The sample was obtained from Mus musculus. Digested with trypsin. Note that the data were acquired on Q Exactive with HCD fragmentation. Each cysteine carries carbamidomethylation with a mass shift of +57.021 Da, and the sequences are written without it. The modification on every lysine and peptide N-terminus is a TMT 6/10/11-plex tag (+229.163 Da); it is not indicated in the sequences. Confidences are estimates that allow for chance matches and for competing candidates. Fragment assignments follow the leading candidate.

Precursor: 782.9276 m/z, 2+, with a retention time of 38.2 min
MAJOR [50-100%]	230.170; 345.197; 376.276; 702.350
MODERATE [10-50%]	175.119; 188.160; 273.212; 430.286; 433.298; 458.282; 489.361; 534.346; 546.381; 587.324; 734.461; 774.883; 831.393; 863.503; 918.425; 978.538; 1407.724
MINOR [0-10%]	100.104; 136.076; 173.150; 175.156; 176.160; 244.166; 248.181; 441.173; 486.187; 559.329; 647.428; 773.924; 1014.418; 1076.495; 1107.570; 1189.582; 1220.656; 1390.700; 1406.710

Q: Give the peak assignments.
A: 376.28 -> y1, 489.36 -> y2, 546.38 -> y3, 647.43 -> y4, 734.46 -> y5, 863.50 -> y6, 978.54 -> y7, 1107.57 -> y8, 1220.66 -> y9, 345.20 -> b1, 458.28 -> b2, 587.32 -> b3, 702.35 -> b4, 831.39 -> b5, 918.43 -> b6, 1076.50 -> b8, 1189.58 -> b9, 430.29 -> a2, 559.33 -> a3, 773.92 -> parent-H2O^2+, 230.17 -> cleaved tag

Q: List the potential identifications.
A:
#1 DIEDESTGLK: 0.99

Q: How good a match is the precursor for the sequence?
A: Against the calculated m/z of 782.9272, the error is +0.6 ppm.

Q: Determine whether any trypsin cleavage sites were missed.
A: None present.